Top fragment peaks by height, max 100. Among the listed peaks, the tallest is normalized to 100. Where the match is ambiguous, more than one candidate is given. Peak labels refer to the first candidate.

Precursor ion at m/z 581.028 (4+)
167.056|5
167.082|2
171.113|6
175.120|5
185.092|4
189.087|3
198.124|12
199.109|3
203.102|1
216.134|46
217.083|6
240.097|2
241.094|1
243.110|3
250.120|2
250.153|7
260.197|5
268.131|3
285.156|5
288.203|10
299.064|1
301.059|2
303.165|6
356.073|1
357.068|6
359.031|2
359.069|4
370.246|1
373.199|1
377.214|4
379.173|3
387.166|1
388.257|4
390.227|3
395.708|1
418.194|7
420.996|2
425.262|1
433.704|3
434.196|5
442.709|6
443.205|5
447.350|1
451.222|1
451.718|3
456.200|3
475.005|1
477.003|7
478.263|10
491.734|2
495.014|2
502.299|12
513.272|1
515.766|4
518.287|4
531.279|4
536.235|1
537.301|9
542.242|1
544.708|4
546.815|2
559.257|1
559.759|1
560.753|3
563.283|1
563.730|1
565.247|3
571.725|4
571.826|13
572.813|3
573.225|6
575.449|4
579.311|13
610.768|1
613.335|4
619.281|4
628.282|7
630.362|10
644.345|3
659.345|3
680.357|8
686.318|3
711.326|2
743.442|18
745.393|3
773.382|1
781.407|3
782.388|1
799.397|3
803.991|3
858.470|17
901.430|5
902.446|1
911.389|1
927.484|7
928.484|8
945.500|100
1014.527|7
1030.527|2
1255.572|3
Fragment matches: 175.120 is y1+ +R, 377.214 is y3+ +TT, 478.263 is y4+ +T, 579.311 is y5+ +T, 680.357 is y6+ +T, 781.407 is y7+ +T, 217.083 is b2+ +TD, 911.389 is b8+, 456.200 is b8++, 628.282 is b12++, 619.281 is b12-H2O++, 711.326 is b14-H2O++, 189.087 is a2+
Top candidate: TDEGNKEHVSSAPSTTTTTTTR (probable)
Chemical formula: C92H153N29O41; Calculated monoisotopic mass: 2320.0779 Da; Share of listed intensity explained: 13%; Cleavages seen: 9 of 21; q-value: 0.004; Measured neutral mass: 2320.083 Da; Order not fixed by the main ion series: T1-D2, E3-H8, V9-A12, P13-T15
Probably co-isolated: SKSDLQNQLK (2+, m/z 580.82): 216.134 is b2+, 260.197 is y2+, 303.165 is b3+, 388.257 is y3+, 418.194 is b4+, 502.299 is y4+, 531.279 is b5+, 630.362 is y5+, 743.442 is y6+, 773.382 is b7+, 858.470 is y7+, 945.500 is y8+, 1014.527 is b9+

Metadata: The sample originates from Arabidopsis thaliana. The sample: material: seedling nuclei; time: 10 days old; genotype: DEK3 T313D-GFP (phospho-mimic); treatment: GFP immunoprecipitation; extract: anti-GFP pull-down of cross-linked nuclear extract. Digestion enzyme: trypsin. Instrument used: Q Exactive. Fragmentation used: HCD.